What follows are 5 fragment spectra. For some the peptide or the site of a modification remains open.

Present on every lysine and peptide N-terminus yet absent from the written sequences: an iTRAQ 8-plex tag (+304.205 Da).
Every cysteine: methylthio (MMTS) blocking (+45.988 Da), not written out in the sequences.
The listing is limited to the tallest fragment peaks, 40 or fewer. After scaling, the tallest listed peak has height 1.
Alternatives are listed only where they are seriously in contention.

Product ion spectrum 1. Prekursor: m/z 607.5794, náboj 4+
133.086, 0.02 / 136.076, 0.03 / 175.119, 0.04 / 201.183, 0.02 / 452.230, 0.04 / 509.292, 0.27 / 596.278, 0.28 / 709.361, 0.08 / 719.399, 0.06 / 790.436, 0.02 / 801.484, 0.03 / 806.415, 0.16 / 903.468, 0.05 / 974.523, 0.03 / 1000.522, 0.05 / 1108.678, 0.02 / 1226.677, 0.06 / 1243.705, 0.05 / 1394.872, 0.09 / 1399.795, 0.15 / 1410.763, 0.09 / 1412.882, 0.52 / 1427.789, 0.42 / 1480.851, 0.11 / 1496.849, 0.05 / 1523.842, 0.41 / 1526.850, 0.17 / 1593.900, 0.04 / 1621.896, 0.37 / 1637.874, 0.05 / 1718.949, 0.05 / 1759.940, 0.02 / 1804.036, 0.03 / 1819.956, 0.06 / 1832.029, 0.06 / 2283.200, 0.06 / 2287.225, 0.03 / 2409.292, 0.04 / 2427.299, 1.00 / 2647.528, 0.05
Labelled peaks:
* 175.119 = y1
* 452.230 = y4
* 596.278 = y6
* 709.361 = y7
* 806.415 = y8
* 903.468 = y9
* 1000.522 = y10
* 1637.874 = y16
* 719.399 = b3
* 790.436 = b4
* 974.523 = b6
* 1243.705 = b8
* 1427.789 = b10
* 1621.896 = b12
* 1718.949 = b13
* 1832.029 = b14
* 1819.956 = y18-H2O
* 1226.677 = b8-NH3
* 1410.763 = b10-NH3
* 1399.795 = a10
* 1593.900 = a12
* 1804.036 = a14
* 2427.299 = p
* 136.076 = Y immonium
Match: REEAPSLRP[Oxidation]APPPISGGGYR [more likely than not, 75%]

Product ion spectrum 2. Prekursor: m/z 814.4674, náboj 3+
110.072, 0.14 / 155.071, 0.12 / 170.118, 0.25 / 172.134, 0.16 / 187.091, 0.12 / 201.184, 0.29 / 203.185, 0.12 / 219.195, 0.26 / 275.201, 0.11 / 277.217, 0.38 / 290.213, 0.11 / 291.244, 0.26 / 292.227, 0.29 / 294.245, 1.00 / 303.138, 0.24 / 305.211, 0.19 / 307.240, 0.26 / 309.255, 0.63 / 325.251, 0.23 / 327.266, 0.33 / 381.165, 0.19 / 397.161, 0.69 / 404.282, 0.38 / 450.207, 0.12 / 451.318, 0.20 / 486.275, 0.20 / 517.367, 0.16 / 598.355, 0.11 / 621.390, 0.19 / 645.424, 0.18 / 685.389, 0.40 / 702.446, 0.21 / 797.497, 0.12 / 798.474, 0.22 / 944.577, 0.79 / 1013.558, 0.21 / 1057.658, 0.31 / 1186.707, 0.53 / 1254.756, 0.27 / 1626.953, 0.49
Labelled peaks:
* 451.318 = y1
* 598.355 = y2
* 685.389 = y3
* 798.474 = y4
* 1013.558 = y6
* 404.282 = b1
* 517.367 = b2
* 645.424 = b3
* 702.446 = b4
* 944.577 = b6
* 1057.658 = b7
* 1186.707 = b8
* 621.390 = y3-CH4SO
* 305.211 = cleaved tag
Match: VLQGLEIELQSQLSM[Oxidation]K isolated at M+1 [almost certain, 99%]
Intensity explained: 36%
Protein match: Keratin, type I cytoskeletal 16 (KRT16, P08779)
Species: Homo sapiens
Order not shown by the fragments: L5-E6, L9-Q10, S11-Q12

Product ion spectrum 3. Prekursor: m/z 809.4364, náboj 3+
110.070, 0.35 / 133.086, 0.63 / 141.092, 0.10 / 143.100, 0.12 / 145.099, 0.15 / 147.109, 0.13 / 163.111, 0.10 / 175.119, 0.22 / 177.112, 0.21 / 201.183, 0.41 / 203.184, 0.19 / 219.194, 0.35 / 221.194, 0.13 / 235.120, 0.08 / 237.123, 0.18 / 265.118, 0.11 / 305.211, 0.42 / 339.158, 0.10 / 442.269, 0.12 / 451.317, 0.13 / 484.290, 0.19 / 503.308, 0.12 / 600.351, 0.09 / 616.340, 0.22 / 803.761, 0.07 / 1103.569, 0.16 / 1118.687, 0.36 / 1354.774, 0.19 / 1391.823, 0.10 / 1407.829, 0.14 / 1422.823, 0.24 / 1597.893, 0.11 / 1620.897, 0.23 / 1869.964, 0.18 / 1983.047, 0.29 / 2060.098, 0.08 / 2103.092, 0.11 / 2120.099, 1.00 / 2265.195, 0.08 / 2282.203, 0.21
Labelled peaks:
* 175.119 = y1
* 1354.774 = y8
* 1869.964 = y13
* 1983.047 = y14
* 442.269 = b1
* 110.070 = H immonium
* 305.211 = cleaved tag
Match: HIAEEADRKYEEVAR isolated at M+2 [more likely than not, 65%]

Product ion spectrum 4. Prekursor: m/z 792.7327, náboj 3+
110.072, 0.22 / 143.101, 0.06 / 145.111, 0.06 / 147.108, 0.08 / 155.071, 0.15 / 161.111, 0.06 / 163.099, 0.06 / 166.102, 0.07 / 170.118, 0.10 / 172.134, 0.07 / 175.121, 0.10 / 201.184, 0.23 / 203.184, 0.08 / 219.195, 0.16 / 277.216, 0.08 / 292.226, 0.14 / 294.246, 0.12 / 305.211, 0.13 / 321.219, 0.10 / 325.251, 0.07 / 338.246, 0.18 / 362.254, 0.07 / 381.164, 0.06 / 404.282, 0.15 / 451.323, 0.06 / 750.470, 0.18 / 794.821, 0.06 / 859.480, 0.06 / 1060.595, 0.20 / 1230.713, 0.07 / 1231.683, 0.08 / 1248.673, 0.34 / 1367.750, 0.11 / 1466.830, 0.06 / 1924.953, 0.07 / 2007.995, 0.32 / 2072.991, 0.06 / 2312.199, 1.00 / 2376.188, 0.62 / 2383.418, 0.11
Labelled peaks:
* 175.121 = y1
* 859.480 = y8
* 1248.673 = y11
* 1924.953 = y17
* 2376.188 = p
* 305.211 = cleaved tag
Match: M[Oxidation]NSFVNDIFERIAGEASR [about even, 60%]

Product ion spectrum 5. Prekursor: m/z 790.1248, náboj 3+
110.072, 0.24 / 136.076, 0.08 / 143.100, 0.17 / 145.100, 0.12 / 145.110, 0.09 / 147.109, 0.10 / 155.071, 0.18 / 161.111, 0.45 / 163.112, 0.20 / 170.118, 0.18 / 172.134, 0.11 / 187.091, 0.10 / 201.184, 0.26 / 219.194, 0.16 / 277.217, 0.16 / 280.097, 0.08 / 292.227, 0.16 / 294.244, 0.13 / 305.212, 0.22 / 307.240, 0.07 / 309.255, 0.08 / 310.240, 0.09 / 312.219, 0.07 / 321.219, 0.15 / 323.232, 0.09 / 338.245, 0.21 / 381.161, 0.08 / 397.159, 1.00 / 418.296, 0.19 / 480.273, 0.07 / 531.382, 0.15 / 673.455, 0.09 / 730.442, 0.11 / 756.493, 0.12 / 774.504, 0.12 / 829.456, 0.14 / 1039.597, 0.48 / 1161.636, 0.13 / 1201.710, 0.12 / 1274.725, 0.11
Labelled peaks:
* 829.456 = y7
* 1039.597 = y9
* 418.296 = b1
* 531.382 = b2
* 673.455 = b4
* 774.504 = b5
* 1201.710 = b9
* 756.493 = b5-H2O
* 305.212 = cleaved tag
Match: IIAATIENAQPILQIDNAR [more likely than not, 80%]

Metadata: Taxon: Homo sapiens. Proteins were proteolysed with trypsin. Tandem mass spectra were obtained on Q Exactive. Charge deconvolution was applied to those fragments whose charge was readable.